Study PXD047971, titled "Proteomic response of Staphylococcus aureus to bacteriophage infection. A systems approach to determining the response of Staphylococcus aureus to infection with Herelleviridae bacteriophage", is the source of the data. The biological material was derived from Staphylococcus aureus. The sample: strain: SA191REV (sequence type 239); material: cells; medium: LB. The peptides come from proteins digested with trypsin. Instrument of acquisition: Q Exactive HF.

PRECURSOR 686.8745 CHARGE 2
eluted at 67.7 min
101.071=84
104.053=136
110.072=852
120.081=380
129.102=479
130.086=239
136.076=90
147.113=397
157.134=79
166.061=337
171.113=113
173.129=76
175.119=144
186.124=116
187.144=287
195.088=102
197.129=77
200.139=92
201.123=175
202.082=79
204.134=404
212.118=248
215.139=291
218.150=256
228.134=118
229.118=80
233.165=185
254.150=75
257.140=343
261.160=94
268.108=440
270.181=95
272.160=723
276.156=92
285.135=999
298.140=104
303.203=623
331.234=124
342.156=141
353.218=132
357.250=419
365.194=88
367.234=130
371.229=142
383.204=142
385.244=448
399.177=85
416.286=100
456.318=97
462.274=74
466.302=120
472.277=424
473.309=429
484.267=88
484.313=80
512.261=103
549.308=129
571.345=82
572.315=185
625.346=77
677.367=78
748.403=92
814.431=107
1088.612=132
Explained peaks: 147.11 -> y1 +K, 218.15 -> y2 +A, 331.23 -> y3 +L, 462.27 -> y4 +M, 549.31 -> y5 +S, 677.37 -> y6 +Q, 748.40 -> y7 +A, 1088.61 -> y11, 285.14 -> b2 +FH, 342.16 -> b3 +G, 399.18 -> b4 +G, 512.26 -> b5 +I, 625.35 -> b6 +I, 129.10 -> y1-18, 130.09 -> y1-17, 200.14 -> y2-18, 201.12 -> y2-17, 257.14 -> a2, 484.27 -> a5, 228.13 -> internal GGI, 365.19 -> internal HGGI, 101.07 -> imm(Q), 104.05 -> imm(M), 110.07 -> imm(H), 120.08 -> imm(F)
Proposed peptide: FHGGIIAQSMLAK (confident)
Modified residues: none | Molecular formula: C62H101N17O16S | Calculated mass: 1371.7333 Da | Mass error: +0.8 ppm | Bond coverage: 11 of 12